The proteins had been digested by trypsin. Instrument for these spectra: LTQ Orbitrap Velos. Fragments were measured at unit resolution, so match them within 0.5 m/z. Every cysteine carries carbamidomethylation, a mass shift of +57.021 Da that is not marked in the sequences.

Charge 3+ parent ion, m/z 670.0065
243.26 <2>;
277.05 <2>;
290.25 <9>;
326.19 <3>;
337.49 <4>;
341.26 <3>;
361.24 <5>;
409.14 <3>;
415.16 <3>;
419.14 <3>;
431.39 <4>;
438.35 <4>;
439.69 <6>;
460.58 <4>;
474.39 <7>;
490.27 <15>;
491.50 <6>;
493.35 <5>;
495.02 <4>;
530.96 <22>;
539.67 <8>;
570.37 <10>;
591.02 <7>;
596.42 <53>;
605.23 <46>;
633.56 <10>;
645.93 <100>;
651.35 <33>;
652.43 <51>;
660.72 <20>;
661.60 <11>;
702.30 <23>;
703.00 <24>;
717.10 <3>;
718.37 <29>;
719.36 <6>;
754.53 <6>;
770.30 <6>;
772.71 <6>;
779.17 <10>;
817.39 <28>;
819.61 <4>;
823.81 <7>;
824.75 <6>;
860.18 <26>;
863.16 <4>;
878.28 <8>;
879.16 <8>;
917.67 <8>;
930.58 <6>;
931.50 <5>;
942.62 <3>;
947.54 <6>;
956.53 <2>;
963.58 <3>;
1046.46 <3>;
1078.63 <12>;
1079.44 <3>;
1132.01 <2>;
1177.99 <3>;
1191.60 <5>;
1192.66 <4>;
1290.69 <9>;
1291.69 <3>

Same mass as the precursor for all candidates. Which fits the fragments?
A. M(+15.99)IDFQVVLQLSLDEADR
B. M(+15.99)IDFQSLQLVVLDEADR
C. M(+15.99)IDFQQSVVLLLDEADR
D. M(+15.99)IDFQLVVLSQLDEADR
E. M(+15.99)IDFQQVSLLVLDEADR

E
Ion types: b and y; matched: 10 for A, 11 for B, 11 for C, 11 for D and 14 for E.

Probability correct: 0.99
Fragment ions:
m/z 290.25: y2
m/z 361.24: y3
m/z 490.27: y4
m/z 605.23: y5
m/z 718.37: y6
m/z 817.39: y7
m/z 930.58: y8
m/z 651.35: b5
m/z 1078.63: b9
m/z 1191.60: b10
m/z 596.42: b10 2+
m/z 1290.69: b11
m/z 645.93: b11 2+
m/z 702.30: b12 2+
m/z 860.18: b15 2+
m/z 917.67: b16 2+
m/z 947.54: b8-H2O
m/z 474.39: b8-H2O 2+
m/z 530.96: b9-H2O 2+
m/z 719.36: y6 isotope
m/z 931.50: y8 isotope
m/z 1079.44: b9 isotope
m/z 1192.66: b10 isotope
m/z 1291.69: b11 isotope